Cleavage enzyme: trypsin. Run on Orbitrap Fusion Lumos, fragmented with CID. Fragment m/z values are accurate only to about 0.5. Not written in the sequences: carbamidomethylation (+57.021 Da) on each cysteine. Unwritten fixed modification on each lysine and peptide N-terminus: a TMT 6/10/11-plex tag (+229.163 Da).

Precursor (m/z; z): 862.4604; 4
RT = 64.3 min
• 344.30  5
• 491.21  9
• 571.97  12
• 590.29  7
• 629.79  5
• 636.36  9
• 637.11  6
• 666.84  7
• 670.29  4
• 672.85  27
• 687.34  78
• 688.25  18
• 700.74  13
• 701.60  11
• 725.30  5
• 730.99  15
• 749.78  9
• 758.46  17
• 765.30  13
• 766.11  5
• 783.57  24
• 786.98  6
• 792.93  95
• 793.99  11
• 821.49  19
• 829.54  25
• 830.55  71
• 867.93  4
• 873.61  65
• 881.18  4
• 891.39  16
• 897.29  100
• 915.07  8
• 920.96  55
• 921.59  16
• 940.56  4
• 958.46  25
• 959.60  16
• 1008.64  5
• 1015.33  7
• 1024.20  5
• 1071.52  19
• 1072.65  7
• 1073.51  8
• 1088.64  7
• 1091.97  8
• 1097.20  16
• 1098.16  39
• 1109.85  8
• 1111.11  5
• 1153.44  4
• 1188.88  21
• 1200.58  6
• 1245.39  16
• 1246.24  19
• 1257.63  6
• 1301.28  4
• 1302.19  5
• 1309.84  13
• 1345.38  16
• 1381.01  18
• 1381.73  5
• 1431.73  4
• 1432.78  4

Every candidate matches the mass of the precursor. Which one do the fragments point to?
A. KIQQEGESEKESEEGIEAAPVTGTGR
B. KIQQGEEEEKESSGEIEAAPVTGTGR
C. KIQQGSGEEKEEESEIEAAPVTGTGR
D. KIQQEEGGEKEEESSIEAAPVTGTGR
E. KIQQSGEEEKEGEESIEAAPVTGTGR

Choose B, KIQQGEEEEKESSGEIEAAPVTGTGR. Counting the matched b and y ions gives 29 for A, 36 for B, 24 for C, 25 for D and 23 for E.

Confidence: high
Ions assigned:
b18+++	897.29
b15+++	792.93
y7	687.34
b16+++	830.55
b17+++	873.61
b19+++	920.96
y14++	672.85
y10	958.46
y9	829.54
b15++	1188.88
y22++	1246.24
y11	1071.52
y7 M+1	688.25
b19++	1381.01
y8	758.46
b16++	1245.39
b18++	1345.38
b13+++	730.99
b8++	700.74
b9++	765.30
b17++	1309.84
b6++	571.97
y5	491.21
b14+++	749.78
b7++	636.36
y6	590.29
y11 M+1	1072.65
y19++	1088.64
y12	1200.58
y13	1257.63
y13++	629.79
y18++	1024.20
b11++	1008.64
y7++	344.30
y7-NH3	670.29
y15	1431.73
y15 M+1	1432.78